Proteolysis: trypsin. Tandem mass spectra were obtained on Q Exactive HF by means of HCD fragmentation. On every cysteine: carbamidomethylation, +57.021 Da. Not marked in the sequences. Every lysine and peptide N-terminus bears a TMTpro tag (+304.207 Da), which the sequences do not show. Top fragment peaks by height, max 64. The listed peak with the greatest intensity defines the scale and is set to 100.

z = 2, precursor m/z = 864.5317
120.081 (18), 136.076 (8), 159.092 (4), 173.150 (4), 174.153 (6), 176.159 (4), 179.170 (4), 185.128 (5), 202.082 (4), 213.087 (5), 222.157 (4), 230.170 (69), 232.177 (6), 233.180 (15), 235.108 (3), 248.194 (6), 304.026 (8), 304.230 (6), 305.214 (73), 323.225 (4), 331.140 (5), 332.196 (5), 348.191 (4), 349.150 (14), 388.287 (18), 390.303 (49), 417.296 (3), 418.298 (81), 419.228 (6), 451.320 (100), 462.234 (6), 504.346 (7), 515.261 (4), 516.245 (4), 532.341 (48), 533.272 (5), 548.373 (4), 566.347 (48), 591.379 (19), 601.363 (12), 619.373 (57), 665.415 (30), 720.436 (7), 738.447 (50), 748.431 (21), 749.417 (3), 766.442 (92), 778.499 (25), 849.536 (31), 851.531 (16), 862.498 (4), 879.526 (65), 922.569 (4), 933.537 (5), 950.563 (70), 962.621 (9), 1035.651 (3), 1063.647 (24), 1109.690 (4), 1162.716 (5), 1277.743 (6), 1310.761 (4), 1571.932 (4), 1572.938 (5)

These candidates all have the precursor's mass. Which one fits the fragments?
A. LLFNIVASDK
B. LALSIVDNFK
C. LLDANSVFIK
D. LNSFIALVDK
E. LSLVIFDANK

Option D: LNSFIALVDK. How many b and y ions does each candidate match? 6 for A, 4 for B, 4 for C, 17 for D and 4 for E.

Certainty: confident, 99%
What each peak is:
y1+	451.32
b4+	766.44
b1+	418.30
intact tag	305.21
b6+	950.56
b5+	879.53
b3+	619.37
a4+	738.45
a1+	390.30
b2+	532.34
y2+	566.35
y5+	849.54
y3+	665.42
y4+	778.50
b7+	1063.65
b4-H2O+	748.43
a3+	591.38
immonium F	120.08
a5+	851.53
internal NSF	349.15
b3-H2O+	601.36
y6+	962.62
a2+	504.35
b9+	1277.74
internal NSFI	462.23
internal SFIA	419.23
b6-NH3+	933.54
internal IA	185.13
b8+	1162.72
internal FIA	332.20
internal NSF-H2O	331.14
internal NS	202.08
b5-NH3+	862.50
y9+	1310.76
internal SFI	348.19
a6+	922.57
y7+	1109.69
internal SF	235.11
a7+	1035.65
b4-NH3+	749.42